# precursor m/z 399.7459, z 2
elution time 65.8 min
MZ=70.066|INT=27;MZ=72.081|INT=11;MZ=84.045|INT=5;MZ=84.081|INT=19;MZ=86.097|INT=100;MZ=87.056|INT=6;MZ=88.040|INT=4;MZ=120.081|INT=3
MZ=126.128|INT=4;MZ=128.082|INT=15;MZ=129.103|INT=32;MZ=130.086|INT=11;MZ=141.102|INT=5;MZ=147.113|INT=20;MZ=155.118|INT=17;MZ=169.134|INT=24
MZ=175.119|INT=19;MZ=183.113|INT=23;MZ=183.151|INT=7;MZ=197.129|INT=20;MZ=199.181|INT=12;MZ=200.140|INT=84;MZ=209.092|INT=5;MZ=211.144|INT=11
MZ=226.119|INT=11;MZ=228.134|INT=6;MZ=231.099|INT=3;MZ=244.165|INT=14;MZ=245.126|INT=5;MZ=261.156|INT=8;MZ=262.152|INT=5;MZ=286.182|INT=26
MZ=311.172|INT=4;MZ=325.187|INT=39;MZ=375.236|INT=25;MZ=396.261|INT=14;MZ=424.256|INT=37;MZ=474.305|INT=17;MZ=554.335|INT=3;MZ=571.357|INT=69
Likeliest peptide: NLPVISR
Chance of being right: 99%
Next best: nothing close
PTMs: none; Cleavages seen: 5 of 6; From protein: Large ribosomal subunit protein eL6 (rpl-6, P47991); Location: 6-12; Protein's organism: Caenorhabditis elegans; Order not fixed by the main ion series: N1-L2
Marked peaks:
MZ=70.066|INT=27 = imm(P);MZ=72.081|INT=11 = imm(V);MZ=84.045|INT=5 = ?;MZ=84.081|INT=19 = ?;MZ=86.097|INT=100 = imm(L/I);MZ=87.056|INT=6 = a1;MZ=88.040|INT=4 = ?;MZ=120.081|INT=3 = ?
MZ=126.128|INT=4 = ?;MZ=128.082|INT=15 = ?;MZ=129.103|INT=32 = ?;MZ=130.086|INT=11 = ?;MZ=141.102|INT=5 = ?;MZ=147.113|INT=20 = ?;MZ=155.118|INT=17 = ?;MZ=169.134|INT=24 = PV-28 internal
MZ=175.119|INT=19 = y1;MZ=183.113|INT=23 = ?;MZ=183.151|INT=7 = LP-28 internal;MZ=197.129|INT=20 = PV internal;MZ=199.181|INT=12 = ?;MZ=200.140|INT=84 = a2;MZ=209.092|INT=5 = ?;MZ=211.144|INT=11 = LP internal
MZ=226.119|INT=11 = ?;MZ=228.134|INT=6 = b2;MZ=231.099|INT=3 = ?;MZ=244.165|INT=14 = ?;MZ=245.126|INT=5 = y2-17;MZ=261.156|INT=8 = ?;MZ=262.152|INT=5 = y2;MZ=286.182|INT=26 = y5^2+
MZ=311.172|INT=4 = ?;MZ=325.187|INT=39 = b3;MZ=375.236|INT=25 = y3;MZ=396.261|INT=14 = a4;MZ=424.256|INT=37 = b4;MZ=474.305|INT=17 = y4;MZ=554.335|INT=3 = y5-17;MZ=571.357|INT=69 = y5

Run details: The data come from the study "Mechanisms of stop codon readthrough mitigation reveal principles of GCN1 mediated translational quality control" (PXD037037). The study covers Caenorhabditis elegans and Homo sapiens. The digest was prepared with trypsin. For these measurements the instrument was Q Exactive HF and fragmentation was done by HCD.